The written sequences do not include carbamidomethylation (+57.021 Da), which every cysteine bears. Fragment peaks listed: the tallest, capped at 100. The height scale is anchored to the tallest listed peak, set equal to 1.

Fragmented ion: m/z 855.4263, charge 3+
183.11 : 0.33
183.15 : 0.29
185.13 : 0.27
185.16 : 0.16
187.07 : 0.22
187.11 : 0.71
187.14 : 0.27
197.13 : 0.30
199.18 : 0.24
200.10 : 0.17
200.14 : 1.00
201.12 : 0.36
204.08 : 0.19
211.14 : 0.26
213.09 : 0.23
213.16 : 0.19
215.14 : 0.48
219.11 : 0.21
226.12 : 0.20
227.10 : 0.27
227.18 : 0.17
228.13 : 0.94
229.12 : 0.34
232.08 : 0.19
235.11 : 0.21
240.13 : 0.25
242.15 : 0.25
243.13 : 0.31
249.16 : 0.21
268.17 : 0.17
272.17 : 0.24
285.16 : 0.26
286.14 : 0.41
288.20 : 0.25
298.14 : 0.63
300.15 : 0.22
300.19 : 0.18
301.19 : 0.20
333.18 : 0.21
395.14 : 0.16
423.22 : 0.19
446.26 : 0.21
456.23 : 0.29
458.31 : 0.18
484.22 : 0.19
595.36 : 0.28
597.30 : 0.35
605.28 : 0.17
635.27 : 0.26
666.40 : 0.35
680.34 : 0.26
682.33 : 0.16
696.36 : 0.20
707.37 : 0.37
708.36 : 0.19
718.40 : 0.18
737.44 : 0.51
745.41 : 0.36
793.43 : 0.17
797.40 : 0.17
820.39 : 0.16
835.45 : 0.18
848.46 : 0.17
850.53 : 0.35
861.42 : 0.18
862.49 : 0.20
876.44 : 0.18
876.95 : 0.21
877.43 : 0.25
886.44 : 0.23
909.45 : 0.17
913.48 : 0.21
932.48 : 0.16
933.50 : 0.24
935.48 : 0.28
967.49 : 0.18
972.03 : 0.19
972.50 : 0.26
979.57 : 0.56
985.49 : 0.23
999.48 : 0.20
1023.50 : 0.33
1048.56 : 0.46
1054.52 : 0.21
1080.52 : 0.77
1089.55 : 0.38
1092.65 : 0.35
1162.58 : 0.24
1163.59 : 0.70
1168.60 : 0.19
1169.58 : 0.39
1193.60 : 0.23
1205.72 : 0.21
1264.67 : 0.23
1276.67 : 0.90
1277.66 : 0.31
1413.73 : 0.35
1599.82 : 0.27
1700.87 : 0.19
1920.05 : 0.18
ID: GAVCAYLETWHLDIEEFLELR (0.90)
PTMs: only the fixed ones
Elemental formula: C117H174N28O35S
Share of listed intensity explained: 23%
Bonds covered: 9 of 20
Protein match: Ribonucleoside-diphosphate reductase (nrdA, Q1LIR6)
Organism: Cupriavidus metallidurans
Observed mass: 2563.257 Da
What each peak is:
| m/z | ion |
|---|---|
| 200.14 | a3 |
| 228.13 | b3 |
| 288.20 | y2 |
| 395.14 | int CAY |
| 707.37 | y11 2+ |
| 935.48 | y7 |
| 1048.56 | y8 |
| 1080.52 | y17-NH3 2+ |
| 1163.59 | y9 |
| 1276.67 | y10 |
| 1413.73 | y11 |
| 1599.82 | y12 |
| 1700.87 | y13 |

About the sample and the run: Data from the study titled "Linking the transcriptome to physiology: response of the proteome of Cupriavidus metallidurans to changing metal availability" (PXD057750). Organism(s): Cupriavidus metallidurans CH34. Experimental condition: medium: Tris-buffered mineral salt medium with sodium gluconate. The peptides result from digestion with trypsin. Fragment spectra were generated by HCD and measured on Orbitrap Exploris 480.